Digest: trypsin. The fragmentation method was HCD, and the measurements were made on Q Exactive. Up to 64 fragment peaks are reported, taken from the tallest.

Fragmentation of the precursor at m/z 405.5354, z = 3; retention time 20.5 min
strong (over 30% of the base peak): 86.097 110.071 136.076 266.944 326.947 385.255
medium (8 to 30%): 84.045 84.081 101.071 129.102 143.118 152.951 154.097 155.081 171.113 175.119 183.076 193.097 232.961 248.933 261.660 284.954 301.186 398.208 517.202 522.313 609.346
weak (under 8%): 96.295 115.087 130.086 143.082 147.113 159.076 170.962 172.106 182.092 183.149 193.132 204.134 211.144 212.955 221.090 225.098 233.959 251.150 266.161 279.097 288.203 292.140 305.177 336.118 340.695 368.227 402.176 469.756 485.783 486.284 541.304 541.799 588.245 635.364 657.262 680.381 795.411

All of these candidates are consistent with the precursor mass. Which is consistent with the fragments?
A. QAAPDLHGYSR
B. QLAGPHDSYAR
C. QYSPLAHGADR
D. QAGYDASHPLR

D

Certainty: firm, 99%
Assignments:
immonium H 110.071
immonium L/I 86.097
immonium Y 136.076
y3 385.255
int. GY-CO 193.097
y1 175.119
immonium Q-NH3 84.045
a1 101.071
b5-H2O 517.202
b2-NH3 183.076
y4++ 261.660
y7++ 398.208
y4 522.313
y5 609.346
y7 795.411
b2-H2O 182.092
int. GYD 336.118
y3-NH3 368.227
y6 680.381
y6++ 340.695
int. AS 159.076
y5++ 305.177
y2 288.203
int. PL-CO 183.149
int. SH 225.098
int. GY 221.090
a2 172.106
int. YD 279.097
b6-H2O 588.245
b4-H2O 402.176
int. PL 211.144
y3++ 193.132